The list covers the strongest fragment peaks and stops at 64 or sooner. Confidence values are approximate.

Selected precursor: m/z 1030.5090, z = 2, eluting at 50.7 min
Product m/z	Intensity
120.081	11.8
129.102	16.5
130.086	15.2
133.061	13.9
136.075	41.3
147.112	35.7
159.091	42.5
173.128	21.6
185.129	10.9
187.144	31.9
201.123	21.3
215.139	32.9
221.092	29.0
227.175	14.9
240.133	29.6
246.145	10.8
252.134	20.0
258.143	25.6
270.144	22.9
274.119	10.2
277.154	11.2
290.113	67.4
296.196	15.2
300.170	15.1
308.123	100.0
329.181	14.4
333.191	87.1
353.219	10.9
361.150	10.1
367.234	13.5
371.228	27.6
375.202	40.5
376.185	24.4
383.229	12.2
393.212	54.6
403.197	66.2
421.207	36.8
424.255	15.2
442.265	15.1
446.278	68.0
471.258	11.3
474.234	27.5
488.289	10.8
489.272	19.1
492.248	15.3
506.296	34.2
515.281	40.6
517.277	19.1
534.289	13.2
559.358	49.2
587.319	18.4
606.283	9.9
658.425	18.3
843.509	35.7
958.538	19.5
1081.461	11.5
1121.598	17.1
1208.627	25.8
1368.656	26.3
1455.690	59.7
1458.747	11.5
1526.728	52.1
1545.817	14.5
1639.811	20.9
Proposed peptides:
- YGSILASC[+57.0215]SYDGQVILWK	near certain, 99%
Molecular formula: C94H142N22O28S
Theoretical neutral mass: 2059.0085 Da
Error: -2.4 ppm
Explained intensity: 70%
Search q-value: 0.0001
Species: Arabidopsis thaliana
Precursor neutral mass: 2059.003 Da
Residues whose order the peaks leave open: Y1-G2, G12-Q13
Peak annotations: 147.112 y1+; 333.191 y2+; 446.278 y3+; 559.358 y4+; 658.425 y5+; 843.509 y7+; 958.538 y8+; 1121.598 y9+; 1208.627 y10+; 1368.656 y11+; 1455.690 y12+; 1526.728 y13+; 1639.811 y14+; 221.092 b2+; 308.123 b3+; 421.207 b4+; 534.289 b5+; 129.102 y1-H2O+; 130.086 y1-NH3+; 290.113 b3-H2O+; 403.197 b4-H2O+; 587.319 b6-H2O+; 393.212 a4+; 506.296 a5+; 173.128 int. SI-CO; 185.129 int. LA; 201.123 int. SI; 227.175 int. IL; 240.133 int. GSI-H2O; 258.143 int. GSI; 300.170 int. LW; 371.228 int. GSIL; 136.075 Y immonium; 159.091 W immonium

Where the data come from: Source organism: Arabidopsis thaliana. The sample was digested using trypsin. Acquisition: HCD on LTQ.